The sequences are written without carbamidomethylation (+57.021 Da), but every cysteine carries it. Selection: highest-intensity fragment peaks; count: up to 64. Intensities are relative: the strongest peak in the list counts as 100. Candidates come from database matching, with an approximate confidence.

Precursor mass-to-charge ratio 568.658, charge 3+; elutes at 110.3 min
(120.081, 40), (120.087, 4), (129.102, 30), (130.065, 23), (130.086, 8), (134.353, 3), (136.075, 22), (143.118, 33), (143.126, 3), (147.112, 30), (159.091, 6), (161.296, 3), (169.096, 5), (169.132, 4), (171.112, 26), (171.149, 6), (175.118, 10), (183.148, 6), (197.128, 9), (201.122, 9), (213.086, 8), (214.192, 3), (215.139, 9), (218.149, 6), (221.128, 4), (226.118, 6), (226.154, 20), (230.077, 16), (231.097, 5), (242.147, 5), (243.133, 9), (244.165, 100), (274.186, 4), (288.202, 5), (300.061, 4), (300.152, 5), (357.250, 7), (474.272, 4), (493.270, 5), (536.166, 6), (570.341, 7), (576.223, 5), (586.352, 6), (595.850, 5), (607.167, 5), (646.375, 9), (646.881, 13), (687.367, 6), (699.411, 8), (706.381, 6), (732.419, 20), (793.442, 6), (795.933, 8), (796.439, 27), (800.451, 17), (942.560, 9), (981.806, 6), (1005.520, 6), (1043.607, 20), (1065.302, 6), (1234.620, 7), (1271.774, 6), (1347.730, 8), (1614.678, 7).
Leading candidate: IGLETFTDKLTQIPK
Assignment confidence: almost certain, 99%
Also possible: none
Modifications: none
Share of listed intensity explained: 59%
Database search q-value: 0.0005
Protein: General vesicular transport factor p115 (MEDL_51634, A0A8S3U061)
Observed mass: 1702.952 Da
Order taken from the database: L3-E4, D8-K9, T11-Q12
Peak assignments: [(147.112, "y1"), (244.165, "y2"), (357.250, "y3"), (586.352, "y5"), (942.560, "y8"), (1043.607, "y9"), (595.850, "y10²⁺"), (646.375, "y11²⁺"), (795.933, "y14²⁺"), (171.112, "b2"), (1005.520, "b9"), (1347.730, "b12"), (129.102, "y1-H2O"), (130.086, "y1-NH3"), (226.154, "y2-H2O"), (143.118, "a2"), (197.128, "LT-H2O internal"), (213.086, "ET-H2O internal"), (215.139, "LT internal"), (231.097, "ET internal"), (242.147, "QI internal"), (243.133, "LE internal"), (300.152, "GLE internal"), (120.081, "imm F"), (646.881, "y11²⁺ isotope")]

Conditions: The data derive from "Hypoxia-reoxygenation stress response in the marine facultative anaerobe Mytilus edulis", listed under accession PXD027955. Material from Mytilus edulis was analysed. Experimental condition: material: digestive gland mitochondria; extract: phosphoprotein enrichment; treatment: normoxic control. Enzymatic digestion was performed using trypsin. The measurements were made on Q Exactive.